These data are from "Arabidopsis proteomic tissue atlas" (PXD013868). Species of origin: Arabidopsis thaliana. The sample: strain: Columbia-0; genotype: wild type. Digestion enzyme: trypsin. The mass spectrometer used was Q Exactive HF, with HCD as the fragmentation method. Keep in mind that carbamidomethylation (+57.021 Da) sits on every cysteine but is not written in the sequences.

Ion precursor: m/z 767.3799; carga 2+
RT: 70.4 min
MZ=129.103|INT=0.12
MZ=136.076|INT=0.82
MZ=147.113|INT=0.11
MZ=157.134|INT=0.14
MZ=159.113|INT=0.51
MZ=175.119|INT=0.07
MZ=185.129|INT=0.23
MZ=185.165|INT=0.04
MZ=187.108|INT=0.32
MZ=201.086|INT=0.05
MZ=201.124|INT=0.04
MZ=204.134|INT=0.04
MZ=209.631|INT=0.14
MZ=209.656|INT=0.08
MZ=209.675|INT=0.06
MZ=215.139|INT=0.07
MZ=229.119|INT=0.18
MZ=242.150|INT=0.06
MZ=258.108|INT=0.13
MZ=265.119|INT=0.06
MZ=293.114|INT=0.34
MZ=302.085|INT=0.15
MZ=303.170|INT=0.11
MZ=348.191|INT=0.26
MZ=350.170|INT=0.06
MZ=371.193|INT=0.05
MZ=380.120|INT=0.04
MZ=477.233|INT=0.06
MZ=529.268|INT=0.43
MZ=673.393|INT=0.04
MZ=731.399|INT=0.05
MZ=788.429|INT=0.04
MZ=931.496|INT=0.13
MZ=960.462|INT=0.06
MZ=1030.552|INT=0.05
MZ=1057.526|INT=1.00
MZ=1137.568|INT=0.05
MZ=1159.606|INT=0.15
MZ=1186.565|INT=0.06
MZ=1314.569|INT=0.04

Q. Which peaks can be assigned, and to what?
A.
175.119 → y1+ +R
673.393 → y7+
788.429 → y8+ +D
960.462 → y10+ +GD
1057.526 → y11+ +P
529.268 → y11++
1186.565 → y12+ +E
185.129 → b2+ +AL
348.191 → b3+ +Y
477.233 → b4+ +E
157.134 → a2+
242.150 → int. AGI
265.119 → int. YE-CO
293.114 → int. YE
136.076 → imm(Y)

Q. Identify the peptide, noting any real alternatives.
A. ALYEPGDDSGAGILR (prob. 0.99)